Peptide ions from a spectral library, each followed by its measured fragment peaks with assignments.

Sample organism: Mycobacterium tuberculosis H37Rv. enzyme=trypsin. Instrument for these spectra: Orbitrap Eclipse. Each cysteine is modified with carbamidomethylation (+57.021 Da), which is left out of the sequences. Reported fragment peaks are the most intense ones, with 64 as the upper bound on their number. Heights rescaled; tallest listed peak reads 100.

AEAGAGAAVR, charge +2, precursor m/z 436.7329
```
[112.08:15]
[117.10:1]
[121.08:1]
[127.09:2]
[129.10:3]
[138.09:2]
[139.09:2]
[141.10:9]
[143.12:2]
[154.11:1]
[155.08:6]
[155.12:2]
[157.11:9] y1-18
[165.10:2]
[173.09:15] a2
[175.12:6] y1
[181.66:3]
[182.14:1]
[183.12:5]
[193.11:1]
[201.09:14] b2
[203.10:2]
[209.14:2]
[210.95:2]
[223.14:2]
[239.15:3]
[252.16:2]
[257.16:2] y2-17
[267.16:2]
[268.18:11]
[269.18:19]
[272.12:2] b3
[274.36:2]
[280.18:13]
[281.18:29]
[295.17:2]
[296.14:2]
[296.18:39]
[297.19:87]
[308.18:4]
[309.19:9]
[315.25:1]
[322.20:2]
[323.20:3]
[345.22:3] y3
[354.18:1]
[378.24:3]
[380.25:2]
[400.28:2]
[407.25:2]
[408.25:100]
[473.28:13] y5
[496.25:4]
[497.25:5]
[497.33:2]
[505.27:4]
[544.32:5] y6
[577.28:4]
[601.34:15] y7
[611.28:4]
[612.28:5]
[672.38:28] y8
[772.31:7]
[801.42:2] y9
```
Reliability: very high

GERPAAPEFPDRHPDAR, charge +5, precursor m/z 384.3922
```
[110.07:22] imm(H)
[112.08:10]
[115.09:13]
[119.05:47]
[120.08:31] imm(F)
[129.10:27]
[130.09:9]
[136.08:22]
[147.11:17]
[159.08:9] a2
[175.12:33] y1
[181.65:18]
[181.67:11]
[195.12:13]
[199.11:40]
[204.02:13]
[227.10:24]
[229.62:19] y4^2
[231.12:10]
[235.00:16]
[242.14:21]
[246.16:100] y2
[249.12:10]
[252.06:11]
[253.07:9]
[254.04:10]
[260.20:12]
[265.02:10]
[269.12:11]
[271.18:9]
[288.21:10]
[291.15:14]
[296.05:30]
[297.06:24]
[297.10:37]
[300.04:12]
[313.15:9]
[315.08:72]
[326.02:21]
[333.09:12]
[340.04:10]
[341.10:11]
[343.17:20] b3
[344.04:18]
[348.23:12]
[361.18:13] y3
[369.19:17] int(PDR)
[376.20:15] y6^2
[430.30:12]
[446.22:16] y11^3
[458.23:11] y4
[473.73:10] y8-17^2
[482.24:27] y8^2
[483.27:40] a5
[489.22:9]
[511.26:45] b5
[516.26:10] int(FPDR)
[554.31:21] a6
[555.78:26] y9^2
[582.30:11] b6
[620.30:23] y10^2
[718.33:24] int(PDRHPD)
[865.39:21]
[1015.06:9]
```
Reliability: very high